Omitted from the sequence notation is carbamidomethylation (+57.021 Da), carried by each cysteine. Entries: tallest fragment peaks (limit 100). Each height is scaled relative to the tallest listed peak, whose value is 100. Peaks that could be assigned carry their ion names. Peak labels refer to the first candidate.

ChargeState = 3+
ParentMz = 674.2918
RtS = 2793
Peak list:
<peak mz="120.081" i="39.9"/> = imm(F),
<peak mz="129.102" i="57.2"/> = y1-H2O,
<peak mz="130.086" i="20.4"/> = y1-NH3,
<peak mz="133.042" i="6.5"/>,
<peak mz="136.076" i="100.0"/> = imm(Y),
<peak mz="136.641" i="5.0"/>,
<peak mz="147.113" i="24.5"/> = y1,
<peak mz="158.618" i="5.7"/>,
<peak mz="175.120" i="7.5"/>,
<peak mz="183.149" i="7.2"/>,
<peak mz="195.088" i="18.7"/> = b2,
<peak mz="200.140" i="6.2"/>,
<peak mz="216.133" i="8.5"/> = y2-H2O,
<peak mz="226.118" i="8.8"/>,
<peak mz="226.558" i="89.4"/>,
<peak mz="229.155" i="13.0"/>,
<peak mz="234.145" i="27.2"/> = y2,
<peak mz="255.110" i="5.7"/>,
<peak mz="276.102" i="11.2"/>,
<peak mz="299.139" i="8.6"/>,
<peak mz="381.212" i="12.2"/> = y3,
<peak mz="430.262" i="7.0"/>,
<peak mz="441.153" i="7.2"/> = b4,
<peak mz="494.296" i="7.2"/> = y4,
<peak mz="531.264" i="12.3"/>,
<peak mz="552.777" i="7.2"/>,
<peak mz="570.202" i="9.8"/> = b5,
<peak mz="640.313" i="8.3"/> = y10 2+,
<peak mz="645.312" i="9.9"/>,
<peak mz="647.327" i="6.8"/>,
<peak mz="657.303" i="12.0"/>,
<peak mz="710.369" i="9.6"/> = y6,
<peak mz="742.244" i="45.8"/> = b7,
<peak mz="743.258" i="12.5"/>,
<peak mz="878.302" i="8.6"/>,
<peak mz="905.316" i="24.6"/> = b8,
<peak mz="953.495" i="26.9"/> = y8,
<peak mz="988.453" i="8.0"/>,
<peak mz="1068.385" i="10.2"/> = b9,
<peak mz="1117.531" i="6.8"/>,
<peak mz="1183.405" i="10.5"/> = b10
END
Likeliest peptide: HGDMEGDYYDKSEIFSK
Confidence: 0.99
PTMs: none
Chemical formula: C88H125N21O32S
Precursor error: +0.8 ppm
Bond coverage: 12 of 16
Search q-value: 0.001
Protein's organism: Fervidobacterium changbaicum
Stretches of unproven order: H1-G2, D3-M4, G6-D7, S12-E13

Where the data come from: The sample was sourced from Fervidobacterium changbaicum. Comparative shotgun proteomics of the thermophilic bacterium Fervidobacterium changbaicum CBS-1 grown anaerobically on chicken feather or glucose as sole carbon source. Cellular proteome and exoproteome were analysed to find enzymes involved in feather keratin degradation. The sample: strain: CBS-1; genome: CP026721. The protein sample was treated with trypsin for digestion. Data were collected on Orbitrap Exploris 480.